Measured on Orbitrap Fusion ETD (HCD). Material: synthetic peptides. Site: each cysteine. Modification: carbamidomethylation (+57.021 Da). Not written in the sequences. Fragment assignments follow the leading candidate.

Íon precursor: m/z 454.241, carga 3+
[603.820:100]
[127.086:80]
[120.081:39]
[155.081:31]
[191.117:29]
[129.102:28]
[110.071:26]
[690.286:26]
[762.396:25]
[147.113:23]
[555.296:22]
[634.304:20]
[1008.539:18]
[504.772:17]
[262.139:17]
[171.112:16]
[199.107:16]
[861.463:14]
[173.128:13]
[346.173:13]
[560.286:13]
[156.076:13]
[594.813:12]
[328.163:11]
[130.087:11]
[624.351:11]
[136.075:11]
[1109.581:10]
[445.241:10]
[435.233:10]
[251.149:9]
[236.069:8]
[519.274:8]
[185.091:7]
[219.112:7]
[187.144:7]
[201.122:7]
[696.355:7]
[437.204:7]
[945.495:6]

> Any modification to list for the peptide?
No, none.

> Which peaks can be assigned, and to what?
120.081 imm F
127.086 a2
129.102 y1-H2O
130.087 y1-NH3
147.113 y1
155.081 b2
171.112 int(AV)
199.107 int(PT)
262.139 y2
328.163 int(PTF-H2O)
346.173 int(PTF)
435.233 y12 3+
445.241 int(PTFV)
504.772 y9 2+
519.274 y5
555.296 y10 2+
594.813 y11-H2O 2+
603.820 y11 2+
634.304 y6
762.396 y7
861.463 y8
1008.539 y9
1109.581 y10

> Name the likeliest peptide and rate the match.
GPPTFVKDSAVDK, probability 0.99